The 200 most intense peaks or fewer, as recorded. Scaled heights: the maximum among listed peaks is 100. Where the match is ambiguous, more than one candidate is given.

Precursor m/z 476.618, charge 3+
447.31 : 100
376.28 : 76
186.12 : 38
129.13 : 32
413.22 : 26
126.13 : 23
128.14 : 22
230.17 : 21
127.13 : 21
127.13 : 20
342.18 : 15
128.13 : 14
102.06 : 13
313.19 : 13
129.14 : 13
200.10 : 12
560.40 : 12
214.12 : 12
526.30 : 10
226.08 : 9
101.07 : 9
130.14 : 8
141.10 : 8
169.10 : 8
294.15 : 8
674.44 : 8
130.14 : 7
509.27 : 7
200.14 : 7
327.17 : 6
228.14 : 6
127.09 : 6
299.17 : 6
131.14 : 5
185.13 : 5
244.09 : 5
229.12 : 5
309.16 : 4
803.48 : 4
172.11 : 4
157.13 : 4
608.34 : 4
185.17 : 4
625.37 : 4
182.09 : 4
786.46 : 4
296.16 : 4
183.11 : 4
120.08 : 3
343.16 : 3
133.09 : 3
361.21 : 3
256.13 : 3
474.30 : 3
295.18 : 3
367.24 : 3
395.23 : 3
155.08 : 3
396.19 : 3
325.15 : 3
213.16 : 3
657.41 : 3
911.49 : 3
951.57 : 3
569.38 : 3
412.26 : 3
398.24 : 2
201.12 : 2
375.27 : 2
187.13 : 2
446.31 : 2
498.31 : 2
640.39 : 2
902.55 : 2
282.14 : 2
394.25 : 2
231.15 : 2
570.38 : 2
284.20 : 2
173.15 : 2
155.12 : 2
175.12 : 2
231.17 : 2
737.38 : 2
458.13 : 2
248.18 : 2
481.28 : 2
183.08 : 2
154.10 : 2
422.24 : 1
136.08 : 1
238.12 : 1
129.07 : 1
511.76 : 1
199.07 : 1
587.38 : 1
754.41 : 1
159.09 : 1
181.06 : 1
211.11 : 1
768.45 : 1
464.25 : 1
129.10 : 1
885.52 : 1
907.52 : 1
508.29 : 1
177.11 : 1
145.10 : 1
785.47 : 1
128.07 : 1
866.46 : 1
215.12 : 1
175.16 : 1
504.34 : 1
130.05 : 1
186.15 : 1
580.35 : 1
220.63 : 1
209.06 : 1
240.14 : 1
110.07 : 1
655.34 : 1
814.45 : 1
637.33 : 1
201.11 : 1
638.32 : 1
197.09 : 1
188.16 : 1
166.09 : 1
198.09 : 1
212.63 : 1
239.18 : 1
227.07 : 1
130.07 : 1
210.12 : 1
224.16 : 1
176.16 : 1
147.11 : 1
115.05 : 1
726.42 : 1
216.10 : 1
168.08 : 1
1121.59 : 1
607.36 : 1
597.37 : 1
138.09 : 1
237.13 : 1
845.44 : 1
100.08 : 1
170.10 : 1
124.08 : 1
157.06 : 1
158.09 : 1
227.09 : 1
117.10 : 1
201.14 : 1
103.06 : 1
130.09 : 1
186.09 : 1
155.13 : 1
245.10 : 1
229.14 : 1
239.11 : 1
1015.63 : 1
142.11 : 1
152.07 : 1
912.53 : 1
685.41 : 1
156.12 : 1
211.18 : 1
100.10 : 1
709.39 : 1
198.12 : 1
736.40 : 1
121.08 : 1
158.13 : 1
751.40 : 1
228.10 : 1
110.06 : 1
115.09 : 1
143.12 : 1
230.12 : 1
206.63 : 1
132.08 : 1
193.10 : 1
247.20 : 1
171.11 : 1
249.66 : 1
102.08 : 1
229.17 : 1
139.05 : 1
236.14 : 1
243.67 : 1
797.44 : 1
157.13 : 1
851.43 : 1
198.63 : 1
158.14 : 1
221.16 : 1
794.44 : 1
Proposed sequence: NVQALVENLAK(tmt) (0.99)
PTMs: a TMT 6/10/11-plex tag on K11
Formula: C60[13C]4H111N16[15N]O19
Monoisotopic mass: 1426.8347 Da
Share of listed intensity explained: 78%
Bond coverage: 9 of 10
Source protein: Phasin (phaP1, Q0KBV4)
Protein positions: 111-121
Protein's organism: Cupriavidus necator
Order not shown by the fragments: N1-V2
Fragment ions: 376.28: y1, 447.31: y2, 224.16: y2²⁺, 560.40: y3, 674.44: y4, 803.48: y5, 902.55: y6, 1015.63: y7, 214.12: b2, 342.18: b3, 413.22: b4, 526.30: b5, 625.37: b6, 754.41: b7, 785.47: y5-H2O, 786.46: y5-NH3, 885.52: y6-NH3, 197.09: b2-NH3, 325.15: b3-NH3, 396.19: b4-NH3, 508.29: b5-H2O, 509.27: b5-NH3, 607.36: b6-H2O, 608.34: b6-NH3, 736.40: b7-H2O, 737.38: b7-NH3, 851.43: b8-NH3, 186.12: a2, 498.31: a5, 597.37: a6, 726.42: a7, 157.13: internal AL-CO, 172.11: internal QA-CO, 185.13: internal AL, 185.17: internal LV-CO, 200.10: internal QA, 200.14: internal VQ-CO, 201.12: internal VE-CO, 211.11: internal VE-H2O, 213.16: internal LV, 216.10: internal EN-CO, 226.08: internal EN-H2O, 228.14: internal VQ, 229.12: internal VE, 244.09: internal EN, 284.20: internal ALV, 299.17: internal VQA, 313.19: internal QAL, 343.16: internal VEN, 412.26: internal VQAL, 101.07: Imm-Q, 102.06: Imm-E, 230.17: tag ion, 126.13: reporter, 127.13: reporter, 127.13: reporter, 128.13: reporter, 128.14: reporter, 129.13: reporter, 129.14: reporter, 130.14: reporter, 130.14: reporter, 131.14: reporter, 102.08: Imm-Q iso1, 103.06: Imm-E iso1, 158.14: internal AL-CO iso1, 187.13: a2 iso1, 201.11: internal QA iso1, 201.14: internal VQ-CO iso1, 215.12: b2 iso1, 227.09: internal EN-H2O iso1, 229.14: internal VQ iso1, 230.12: internal VE iso1, 231.17: tag ion iso1, 245.10: internal EN iso1

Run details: Organism: Cupriavidus necator H16. Sample conditions: strain: H16; material: cells. Cleaved with trypsin. MS instrument: Q Exactive. Fragments with a clear isotope pattern were recalculated as singly charged ions.